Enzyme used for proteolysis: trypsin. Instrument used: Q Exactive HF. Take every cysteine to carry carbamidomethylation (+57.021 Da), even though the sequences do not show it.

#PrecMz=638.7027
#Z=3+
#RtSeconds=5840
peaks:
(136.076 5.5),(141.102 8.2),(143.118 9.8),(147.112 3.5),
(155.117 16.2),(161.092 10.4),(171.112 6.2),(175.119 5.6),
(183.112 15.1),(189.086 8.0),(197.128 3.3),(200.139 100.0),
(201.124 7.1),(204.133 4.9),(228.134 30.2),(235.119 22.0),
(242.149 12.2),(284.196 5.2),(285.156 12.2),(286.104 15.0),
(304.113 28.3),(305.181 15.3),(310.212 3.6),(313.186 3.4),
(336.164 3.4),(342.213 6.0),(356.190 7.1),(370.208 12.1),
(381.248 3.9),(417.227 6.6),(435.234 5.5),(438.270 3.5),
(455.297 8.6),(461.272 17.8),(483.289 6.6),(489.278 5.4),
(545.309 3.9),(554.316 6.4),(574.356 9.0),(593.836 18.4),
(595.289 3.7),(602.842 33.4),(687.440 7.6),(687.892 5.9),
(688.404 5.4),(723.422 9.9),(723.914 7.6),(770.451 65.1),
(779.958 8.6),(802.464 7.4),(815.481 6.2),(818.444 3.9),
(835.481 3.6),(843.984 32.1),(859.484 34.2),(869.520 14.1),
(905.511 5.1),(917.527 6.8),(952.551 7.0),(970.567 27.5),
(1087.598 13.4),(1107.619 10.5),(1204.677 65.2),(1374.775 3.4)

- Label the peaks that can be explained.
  [(143.118, "int. IG-CO"), (171.112, "int. IG"), (175.119, "y1"), (183.112, "int. TV-H2O"), (197.128, "int. VP"), (200.139, "a2"), (201.124, "int. TV"), (228.134, "b2"), (235.119, "int. PH"), (242.149, "int. IGA"), (285.156, "b3"), (313.186, "int. GALA"), (336.164, "int. PHT"), (356.190, "b4"), (381.248, "int. VPAI"), (435.234, "int. PHTV"), (489.278, "y4"), (545.309, "y10-H2O++"), (554.316, "y10++"), (593.836, "y11-H2O++"), (602.842, "y11++"), (687.892, "y13++"), (770.451, "y7"), (779.958, "y15++"), (815.481, "y16++"), (843.984, "y17++"), (869.520, "y8"), (952.551, "y9-H2O"), (970.567, "y9"), (1107.619, "y10"), (1204.677, "y11"), (1374.775, "y13")]

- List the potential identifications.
  * NIGALAGLPHTVPAITVNR - 99%
Probable co-eluting peptide: TSDLGDLIGVTGK (2+), giving y1 147.112, b2 189.086, y2 204.133, b3 304.113, y3 305.181, y5 461.272, y6 574.356, y7 687.440, y8 802.464, y9 859.484, y11 1087.598